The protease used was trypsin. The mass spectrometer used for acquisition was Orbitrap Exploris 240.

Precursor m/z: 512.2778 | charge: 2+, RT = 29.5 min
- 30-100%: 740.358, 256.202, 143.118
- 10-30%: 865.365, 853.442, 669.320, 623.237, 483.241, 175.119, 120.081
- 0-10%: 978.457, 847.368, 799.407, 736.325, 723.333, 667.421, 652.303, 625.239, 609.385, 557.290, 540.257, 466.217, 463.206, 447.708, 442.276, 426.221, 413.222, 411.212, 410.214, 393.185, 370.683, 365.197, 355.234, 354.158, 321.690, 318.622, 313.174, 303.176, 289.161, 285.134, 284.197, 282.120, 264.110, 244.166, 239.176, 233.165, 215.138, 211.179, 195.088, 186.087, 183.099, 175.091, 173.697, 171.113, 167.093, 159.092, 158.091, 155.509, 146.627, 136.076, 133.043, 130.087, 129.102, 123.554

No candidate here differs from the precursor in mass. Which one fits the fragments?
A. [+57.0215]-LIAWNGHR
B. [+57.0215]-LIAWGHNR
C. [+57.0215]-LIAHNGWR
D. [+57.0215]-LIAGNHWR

Final answer: B, [+57.0215]-LIAWGHNR.

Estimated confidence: high
Peak assignments: 143.118: a1+, 740.358: y6+, 256.202: a2+, 669.320: y5+, 853.442: y7+, 483.241: y4+, 175.119: y1+, 284.197: b2+, 723.333: y6-NH3+, 355.234: b3+, 171.113: b1+, 289.161: y2+, 426.221: y3+, 370.683: y6++, 466.217: y4-NH3+, 195.088: GH internal, 159.092: imm. W, 158.091: y1-NH3+, 167.093: GH-CO internal